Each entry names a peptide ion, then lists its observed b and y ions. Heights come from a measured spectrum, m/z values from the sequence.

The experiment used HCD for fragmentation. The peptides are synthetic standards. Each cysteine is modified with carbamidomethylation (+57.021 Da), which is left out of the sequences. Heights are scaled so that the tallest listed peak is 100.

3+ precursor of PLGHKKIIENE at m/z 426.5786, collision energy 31
148.06 100 y1
203.12 5 b4++
211.14 22 b2
262.10 11 y2
267.16 4 b5++
268.17 10 b3
331.21 9 b6++
387.75 22 b7++
405.22 17 b4
444.29 22 b8++
508.82 57 b9++
533.32 9 b5
565.84 20 b10++
661.41 8 b6
774.50 10 b7

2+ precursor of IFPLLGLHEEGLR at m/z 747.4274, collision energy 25
261.16 5 b2
345.22 1 y3
358.21 2 b3
471.30 3 b4
512.28 3 y9++
584.38 3 b5
603.31 2 y5
617.35 100 y11++
641.40 1 b6
690.89 9 y12++
740.37 5 y6
754.49 1 b7
853.45 2 y7
910.47 11 y8
1023.56 4 y9
1136.64 1 y10
1233.69 9 y11

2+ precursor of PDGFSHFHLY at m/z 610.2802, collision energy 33
182.08 21 y1
213.09 55 b2
270.11 42 b3
295.17 31 y2
321.14 4 b6++
358.68 2 y5++
394.67 3 b7++
402.20 4 y6++
417.18 8 b4
432.22 46 y3
463.20 100 b8++
475.73 2 y7++
504.24 15 y8++
519.74 28 b9++
561.75 16 y9++
579.29 22 y4
641.27 27 b6
716.35 16 y5
788.34 54 b7
803.38 29 y6
925.40 40 b8
950.45 6 y7
1007.47 33 y8
1038.48 2 b9
1122.50 41 y9

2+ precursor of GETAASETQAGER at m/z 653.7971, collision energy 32
175.12 8 y1
187.07 23 b2
288.12 20 b3
304.16 2 y2
331.17 4 y6++
359.16 8 b4
361.18 11 y3
430.19 9 b5
432.22 14 y4
439.20 1 y8++
474.72 2 y9++
510.24 1 y10++
517.23 3 b6
560.28 11 y5
560.77 2 y11++
646.27 1 b7
661.33 37 y6
790.37 30 y7
877.40 100 y8
948.44 80 y9
1019.48 30 y10
1120.52 12 y11

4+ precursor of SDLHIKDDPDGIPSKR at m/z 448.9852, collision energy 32
175.12 13 y1
203.07 5 b2
244.15 40 y4++
290.50 3 y8+++
303.21 4 y2
329.21 2 y6++
386.72 1 y7++
390.25 23 y3
435.25 9 y8++
453.21 12 b4
462.72 8 b8++
487.30 100 y4
493.26 3 y13+++
511.25 3 b9++
566.29 7 b5
568.76 3 b10++
597.28 15 b11++
614.32 2 y11++
657.40 6 y6
670.86 1 y12++
772.43 3 y7
809.42 1 b7
869.48 2 y8
924.44 5 b8
1193.54 2 b11

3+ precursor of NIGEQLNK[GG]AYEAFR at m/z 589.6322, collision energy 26
175.12 4 y1
228.13 19 b2
285.16 1 b3
322.19 5 y2
343.17 2 y5++
393.22 9 y3
414.20 1 b4
499.76 5 y7++
506.26 1 b8++
522.27 16 y4
542.26 3 b5
556.78 4 y8++
613.32 5 y9++
655.34 2 b6
677.35 6 y10++
685.33 26 y5
741.87 6 y11++
756.37 22 y6
769.38 1 b7
770.38 100 y12++
826.92 2 y13++
998.51 7 y7
1112.55 9 y8
1225.63 5 y9

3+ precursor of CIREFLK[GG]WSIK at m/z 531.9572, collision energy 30
147.11 52 y1
260.20 26 y2
274.12 7 b2
280.14 8 b4++
347.23 34 y3
353.67 13 b5++
388.23 13 y5++
410.21 6 b6++
430.22 7 b3
444.77 10 y6++
531.28 21 b7++
533.31 100 y4
559.27 22 b4
624.32 7 b8++
660.87 37 y9++
667.84 9 b9++
706.33 71 b5
717.42 11 y10++
775.45 75 y5
819.42 68 b6
888.53 13 y6
1061.56 11 b7

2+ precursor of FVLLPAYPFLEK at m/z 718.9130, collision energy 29
147.11 2 y1
247.14 58 b2
360.23 78 b3
473.31 9 b4
482.76 25 y8++
539.30 4 y9++
633.36 14 y5
796.42 5 y6
867.46 3 y7
964.51 100 y8
1077.60 10 y9
1190.68 11 y10

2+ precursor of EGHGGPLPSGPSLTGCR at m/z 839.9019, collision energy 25
175.12 4 y1
324.13 19 b3
381.15 14 b4
392.17 3 y3
438.17 17 b5
648.31 54 b7
678.34 6 y14++
746.87 65 y15++
775.38 18 y16++
847.41 13 y8
1031.49 100 y10
1241.63 22 y12
1298.65 15 y13
1355.67 27 y14

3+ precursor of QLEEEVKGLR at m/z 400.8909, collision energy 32
175.12 27 y1
237.16 12 y4++
242.15 2 b2
286.70 19 y5++
288.20 6 y2
345.22 100 y3
351.22 4 y6++
415.74 12 y7++
473.32 76 y4
480.26 16 y8++
536.80 3 y9++
572.39 24 y5
701.43 15 y6
830.47 6 y7
959.52 2 y8

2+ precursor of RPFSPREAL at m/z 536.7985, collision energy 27
132.10 10 y1
203.14 10 y2
254.16 6 b2
371.21 17 b6++
401.23 5 b3
435.73 23 b7++
458.75 16 y8++
471.25 34 b8++
488.26 10 b4
585.34 6 y5
672.37 7 y6
819.44 13 y7
916.49 100 y8